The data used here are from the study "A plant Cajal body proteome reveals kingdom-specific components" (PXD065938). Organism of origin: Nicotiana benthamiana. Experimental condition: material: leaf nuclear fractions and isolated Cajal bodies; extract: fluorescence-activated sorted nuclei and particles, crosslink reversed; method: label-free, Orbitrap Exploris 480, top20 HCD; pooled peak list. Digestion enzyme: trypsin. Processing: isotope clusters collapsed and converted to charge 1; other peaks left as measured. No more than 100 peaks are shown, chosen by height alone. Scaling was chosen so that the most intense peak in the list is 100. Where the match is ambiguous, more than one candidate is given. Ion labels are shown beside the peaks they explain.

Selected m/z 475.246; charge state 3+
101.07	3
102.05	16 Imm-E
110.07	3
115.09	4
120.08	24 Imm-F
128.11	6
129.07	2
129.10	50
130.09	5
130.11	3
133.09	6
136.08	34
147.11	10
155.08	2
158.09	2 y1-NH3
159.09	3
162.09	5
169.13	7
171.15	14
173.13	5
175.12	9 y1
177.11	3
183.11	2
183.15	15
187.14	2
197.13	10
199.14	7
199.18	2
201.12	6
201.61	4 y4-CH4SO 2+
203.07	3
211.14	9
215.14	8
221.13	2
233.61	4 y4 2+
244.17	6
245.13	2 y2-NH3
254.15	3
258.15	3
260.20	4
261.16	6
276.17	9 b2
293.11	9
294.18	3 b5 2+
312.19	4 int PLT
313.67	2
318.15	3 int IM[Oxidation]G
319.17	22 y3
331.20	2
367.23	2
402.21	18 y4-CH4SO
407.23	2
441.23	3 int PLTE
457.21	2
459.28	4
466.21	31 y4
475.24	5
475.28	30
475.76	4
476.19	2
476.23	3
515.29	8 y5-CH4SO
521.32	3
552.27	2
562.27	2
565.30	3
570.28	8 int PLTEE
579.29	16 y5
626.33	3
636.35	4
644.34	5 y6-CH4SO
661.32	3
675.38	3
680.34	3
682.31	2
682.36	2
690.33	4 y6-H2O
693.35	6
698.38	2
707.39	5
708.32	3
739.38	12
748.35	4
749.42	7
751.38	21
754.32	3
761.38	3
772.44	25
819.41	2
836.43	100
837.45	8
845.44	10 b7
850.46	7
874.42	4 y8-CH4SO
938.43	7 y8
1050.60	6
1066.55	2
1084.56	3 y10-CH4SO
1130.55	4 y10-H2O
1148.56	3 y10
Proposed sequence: FKPLTEEIM[Oxidation]GSR
Match confidence: 99%
Modifications: oxidation on M9
Chemical formula: C62H102N16O20S
Matched intensity: 29%
Cleavages seen: 7 of 11
Order not shown by the fragments: F1-K2, P3-L4, G10-S11